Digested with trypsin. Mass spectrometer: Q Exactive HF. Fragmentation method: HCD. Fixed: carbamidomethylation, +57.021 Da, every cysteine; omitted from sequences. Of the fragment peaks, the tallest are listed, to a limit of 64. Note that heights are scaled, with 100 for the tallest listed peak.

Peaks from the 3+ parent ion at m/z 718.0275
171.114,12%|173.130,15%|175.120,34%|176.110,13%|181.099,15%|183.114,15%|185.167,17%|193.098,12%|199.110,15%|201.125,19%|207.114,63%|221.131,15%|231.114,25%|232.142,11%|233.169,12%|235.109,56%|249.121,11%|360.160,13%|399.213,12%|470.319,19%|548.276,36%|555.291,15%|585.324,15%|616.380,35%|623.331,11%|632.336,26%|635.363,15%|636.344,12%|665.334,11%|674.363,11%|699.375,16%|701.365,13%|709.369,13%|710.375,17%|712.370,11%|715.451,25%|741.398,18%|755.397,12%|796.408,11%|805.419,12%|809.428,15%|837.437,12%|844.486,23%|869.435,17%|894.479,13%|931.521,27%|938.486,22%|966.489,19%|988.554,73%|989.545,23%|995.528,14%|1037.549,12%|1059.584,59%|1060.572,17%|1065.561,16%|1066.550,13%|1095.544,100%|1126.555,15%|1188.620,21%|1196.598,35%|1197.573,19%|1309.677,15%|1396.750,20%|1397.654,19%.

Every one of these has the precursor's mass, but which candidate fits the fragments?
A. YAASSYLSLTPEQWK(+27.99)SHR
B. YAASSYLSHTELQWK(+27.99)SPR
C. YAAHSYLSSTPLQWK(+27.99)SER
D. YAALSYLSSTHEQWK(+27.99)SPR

Selected: A, YAASSYLSLTPEQWK(+27.99)SHR.

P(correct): 0.85
What each peak is:
y1 175.120
y3 399.213
y4 555.291
y5 741.398
y6 869.435
y8 1095.544
y8^2 548.276
y9 1196.598
y10 1309.677
y12^2 755.397
b2 235.109
b9-H2O 938.486
a2 207.114